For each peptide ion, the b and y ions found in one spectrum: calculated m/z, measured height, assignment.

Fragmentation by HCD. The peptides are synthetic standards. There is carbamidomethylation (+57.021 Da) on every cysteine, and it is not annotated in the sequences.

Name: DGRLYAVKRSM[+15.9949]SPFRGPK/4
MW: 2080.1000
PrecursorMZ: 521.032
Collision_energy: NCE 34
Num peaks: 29
147.113 506 y1
244.166 118 y2
301.187 102 y3
303.156 69 b5++
329.157 301 b3
338.674 119 b6++
351.208 321 y6++
442.241 393 b4
457.288 88 y4
460.907 91 b12+++
469.263 216 y12+++
492.942 112 y13+++
547.296 88 y14+++
584.991 138 y15+++
589.809 403 y10++
594.314 264 b15+++
604.357 452 y5
605.304 647 b5
613.321 975 b16+++
645.672 156 b17+++
647.340 142 b11++
653.856 957 y11++
676.341 999 b6
690.856 106 b12++
701.409 689 y6
703.390 621 y12++
738.909 324 y13++
775.410 191 b7
788.441 190 y7

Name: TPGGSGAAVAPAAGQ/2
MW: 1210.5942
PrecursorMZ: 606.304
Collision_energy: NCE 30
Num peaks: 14
147.076 383 y1
204.098 140 y2
275.135 120 y3
313.151 115 b4
443.225 509 y5
514.262 197 y6
528.241 78 b7
599.278 229 b8
698.347 394 b9
769.384 999 b10
866.437 41 b11
937.474 197 b12
1008.511 53 b13
1065.532 99 b14

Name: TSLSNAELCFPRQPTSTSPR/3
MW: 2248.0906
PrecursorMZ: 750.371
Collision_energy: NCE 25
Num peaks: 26
175.119 15 y1
189.087 177 b2
272.172 9 y2
302.171 56 b3
373.196 14 y7++
389.203 74 b4
503.246 24 b5
515.275 26 y9++
547.283 9 y5
563.802 246 y10++
574.283 56 b6
637.336 170 y11++
648.331 16 y6
703.326 27 b7
717.351 329 y12++
745.384 86 y7
752.864 13 b13++
773.893 444 y13++
816.410 27 b8
838.415 661 y14++
873.442 21 y8
873.933 481 y15++
930.955 458 y16++
974.471 999 y17++
1031.013 237 y18++
1074.529 33 y19++

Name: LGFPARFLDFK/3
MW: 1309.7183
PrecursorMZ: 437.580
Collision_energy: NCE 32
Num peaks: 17
147.113 365 y1
171.113 113 b2
294.181 999 y2
318.181 8 b3
409.208 46 y3
415.234 5 b4
448.753 19 y7++
497.279 508 y8++
522.292 12 y4
570.814 79 y9++
599.324 198 y10++
669.361 17 y5
789.441 29 b7
825.462 17 y6
896.499 53 y7
993.552 277 y8
1017.552 8 b9

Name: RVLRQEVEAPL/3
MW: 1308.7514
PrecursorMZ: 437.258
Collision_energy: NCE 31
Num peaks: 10
132.102 22 y1
229.155 251 y2
263.185 5 b4++
300.192 5 y3
391.735 91 b6++
441.269 64 b7++
505.791 999 b8++
528.303 46 y5
541.309 522 b9++
1010.574 10 b8

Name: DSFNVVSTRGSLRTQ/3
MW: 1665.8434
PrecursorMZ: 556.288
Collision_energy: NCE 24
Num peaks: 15
147.076 393 y1
203.066 117 b2
248.124 137 y2
350.135 25 b3
459.759 37 y8++
464.178 65 b4
503.275 367 y9++
552.810 999 y10++
563.246 101 b5
602.344 388 y11++
659.365 691 y12++
661.363 29 y6
662.314 18 b6
732.900 449 y13++
776.416 17 y14++

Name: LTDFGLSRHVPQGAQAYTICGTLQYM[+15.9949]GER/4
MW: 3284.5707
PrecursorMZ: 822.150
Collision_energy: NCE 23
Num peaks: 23
175.119 352 y1
215.139 185 b2
361.183 300 y3
400.174 165 y6++
508.218 306 y4
563.804 133 b10++
615.766 231 y10++
648.331 290 b18+++
671.282 608 y5
740.389 192 b14++
792.058 132 b22+++
799.340 740 y6
804.418 469 b15++
839.937 855 b16++
912.424 418 y7
921.468 626 b17++
971.992 999 b18++
1013.472 273 y8
1028.534 534 b19++
1070.494 864 y9
1108.549 180 b20++
1126.600 319 b10
1230.524 646 y10

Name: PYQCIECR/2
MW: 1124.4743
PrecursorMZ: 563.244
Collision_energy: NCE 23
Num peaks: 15
175.119 49 y1
261.123 498 b2
335.150 220 y2
389.182 346 b3
433.186 161 y6++
464.192 211 y3
514.718 190 y7++
549.213 94 b4
577.276 171 y4
662.297 68 b5
737.307 589 y5
791.339 87 b6
865.365 999 y6
951.370 23 b7
1028.429 334 y7

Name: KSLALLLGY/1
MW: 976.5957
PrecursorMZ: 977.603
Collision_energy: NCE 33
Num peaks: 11
182.081 25 y1
216.134 54 b2
239.103 24 y2
329.218 116 b3
352.187 57 y3
400.255 275 b4
465.271 16 y4
513.340 775 b5
626.424 999 b6
739.508 590 b7
796.529 170 b8

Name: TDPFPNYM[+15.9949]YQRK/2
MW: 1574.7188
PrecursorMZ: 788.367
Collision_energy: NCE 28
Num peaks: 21
147.113 3 y1
217.082 34 b2
303.214 13 y2
314.135 83 b3
431.272 8 y3
461.203 57 b4
509.742 6 y7++
558.269 483 y8++
594.336 15 y4
631.803 56 y9++
672.299 24 b6
680.329 999 y10++
715.314 3 b11++
737.843 30 y11++
741.371 18 y5
835.362 3 b7
904.435 21 y6
1018.477 25 y7
1115.530 361 y8
1262.599 29 y9
1359.651 27 y10

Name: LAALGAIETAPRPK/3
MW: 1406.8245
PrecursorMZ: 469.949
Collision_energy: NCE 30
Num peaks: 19
147.113 642 y1
185.128 524 b2
244.166 75 y2
256.166 213 b3
399.727 80 y7++
426.271 99 b5
456.269 66 y8++
491.788 81 y9++
497.319 999 y4
520.298 321 y10++
568.357 202 y5
576.840 213 y11++
612.359 237 y12++
647.878 164 y13++
669.404 494 y6
798.447 567 y7
911.520 175 b10
911.531 175 y8
1039.589 147 y10